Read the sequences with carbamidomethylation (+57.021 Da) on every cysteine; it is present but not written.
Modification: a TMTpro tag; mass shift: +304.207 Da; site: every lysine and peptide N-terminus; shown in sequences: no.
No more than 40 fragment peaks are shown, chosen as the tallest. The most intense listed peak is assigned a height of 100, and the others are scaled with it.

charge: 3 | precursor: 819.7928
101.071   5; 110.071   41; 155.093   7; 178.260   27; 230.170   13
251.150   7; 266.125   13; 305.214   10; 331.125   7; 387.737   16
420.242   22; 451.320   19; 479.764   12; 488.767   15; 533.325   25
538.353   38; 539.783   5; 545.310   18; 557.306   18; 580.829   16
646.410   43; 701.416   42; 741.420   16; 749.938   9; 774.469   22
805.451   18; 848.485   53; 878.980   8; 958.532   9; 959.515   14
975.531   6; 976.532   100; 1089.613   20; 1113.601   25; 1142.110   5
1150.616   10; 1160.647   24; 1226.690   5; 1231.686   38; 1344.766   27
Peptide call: DLIQSDIAALHQFYSK
Est. probability: 0.99
Runners-up: none
Formula: C100[13C]14H179N23[15N]4O32; Calculated monoisotopic mass: 2456.3561 Da; Precursor mass error: +0.2 ppm; Intensity explained: 78%; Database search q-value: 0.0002
Ion assignments: {"451.320": "y1 +K", "538.353": "y2 +S", "701.416": "y3 +Y", "848.485": "y4 +F", "1113.601": "y6 +HQ", "557.306": "y6++", "1226.690": "y7 +L", "420.242": "b1 +D", "533.325": "b2 +L", "646.410": "b3 +I", "774.469": "b4 +Q", "976.532": "b6 +SD", "1089.613": "b7 +I", "1160.647": "b8 +A", "1231.686": "b9 +A", "1344.766": "b10 +L", "741.420": "b11++ +H", "805.451": "b12++ +Q", "878.980": "b13++ +F", "251.150": "int. LH", "266.125": "int. HQ", "331.125": "int. QSD", "101.071": "Imm-Q", "110.071": "Imm-H", "305.214": "cleaved tag"}

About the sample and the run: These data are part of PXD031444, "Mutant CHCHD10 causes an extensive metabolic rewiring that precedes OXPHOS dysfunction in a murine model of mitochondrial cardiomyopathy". Derived from Mus musculus. Sample conditions: material: heart. The sample was digested using trypsin. MS/MS on Orbitrap Fusion Lumos, fragmentation by HCD.